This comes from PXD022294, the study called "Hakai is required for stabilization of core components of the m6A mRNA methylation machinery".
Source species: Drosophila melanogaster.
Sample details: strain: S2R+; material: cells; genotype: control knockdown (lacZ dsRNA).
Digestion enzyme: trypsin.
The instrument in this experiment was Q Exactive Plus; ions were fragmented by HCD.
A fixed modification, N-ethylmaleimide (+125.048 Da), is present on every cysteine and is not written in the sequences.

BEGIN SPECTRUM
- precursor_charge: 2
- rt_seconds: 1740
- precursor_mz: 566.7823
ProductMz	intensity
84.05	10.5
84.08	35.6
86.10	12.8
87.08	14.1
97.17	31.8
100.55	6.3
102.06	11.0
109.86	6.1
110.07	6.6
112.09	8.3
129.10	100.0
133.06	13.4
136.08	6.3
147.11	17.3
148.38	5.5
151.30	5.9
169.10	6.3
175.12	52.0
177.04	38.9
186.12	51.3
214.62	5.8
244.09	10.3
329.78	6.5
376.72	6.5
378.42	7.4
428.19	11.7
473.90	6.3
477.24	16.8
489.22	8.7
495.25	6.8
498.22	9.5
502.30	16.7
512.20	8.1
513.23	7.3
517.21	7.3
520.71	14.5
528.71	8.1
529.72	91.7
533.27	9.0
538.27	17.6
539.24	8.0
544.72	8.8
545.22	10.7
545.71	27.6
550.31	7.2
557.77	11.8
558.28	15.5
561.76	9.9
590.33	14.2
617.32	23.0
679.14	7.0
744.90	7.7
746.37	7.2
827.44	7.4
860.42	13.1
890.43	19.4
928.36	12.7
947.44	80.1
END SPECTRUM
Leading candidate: GKSNEDLVDR
ID confidence: very strong, 99%
Molecular formula: C45H77N15O19 | Calculated mass: 1131.5520 Da | Explained intensity: 37% | Bonds covered: 7 of 9 | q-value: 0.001 | Protein: Membrane-associated protein Hem (Hem, P55162) | Residues whose order the peaks leave open: L7-D9
Peak labels: 84.05 imm(E-H2O), 84.08 imm(K-NH3), 86.10 imm(L/I), 102.06 imm(E), 112.09 imm(R-NH3), 169.10 b2-NH3, 175.12 y1, 186.12 b2, 502.30 y4, 538.27 y9²⁺, 557.77 prec-H2O²⁺, 558.28 prec-H2O²⁺ iso1, 617.32 y5, 746.37 y6, 860.42 y7, 947.44 y8